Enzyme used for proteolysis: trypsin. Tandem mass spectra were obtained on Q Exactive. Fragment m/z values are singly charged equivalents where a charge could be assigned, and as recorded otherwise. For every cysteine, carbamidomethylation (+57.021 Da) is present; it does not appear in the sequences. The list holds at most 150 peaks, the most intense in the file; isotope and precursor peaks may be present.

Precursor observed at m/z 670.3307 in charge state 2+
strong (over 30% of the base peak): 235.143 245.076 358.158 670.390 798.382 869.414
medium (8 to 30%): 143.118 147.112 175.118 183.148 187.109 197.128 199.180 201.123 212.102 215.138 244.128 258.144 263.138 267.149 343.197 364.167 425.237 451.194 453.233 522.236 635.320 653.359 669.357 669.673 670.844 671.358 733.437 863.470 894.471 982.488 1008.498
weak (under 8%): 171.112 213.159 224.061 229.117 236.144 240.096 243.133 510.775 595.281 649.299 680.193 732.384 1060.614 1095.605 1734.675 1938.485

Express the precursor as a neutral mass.
That works out to 1338.647 Da: (m/z − 1.00728) × 2.

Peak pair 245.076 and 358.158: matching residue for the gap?
Subtraction gives 113.082, which matches the residue mass of leucine or isoleucine (L/I) (113.084).

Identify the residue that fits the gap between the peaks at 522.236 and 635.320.
The gap is 113.084, which matches leucine or isoleucine (L/I), residue mass 113.084.

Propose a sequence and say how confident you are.
- EDLIAYLASGCK (prob. 99%)

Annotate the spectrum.
147.112 is y1, 201.123 is internal DL-CO, 229.117 is internal DL, 245.076 is b2, 358.158 is b3, 364.167 is y3, 451.194 is y4, 453.233 is b4-H2O, 522.236 is y5, 635.320 is y6, 798.382 is y7, 869.414 is y8, 982.488 is y9, 1095.605 is y10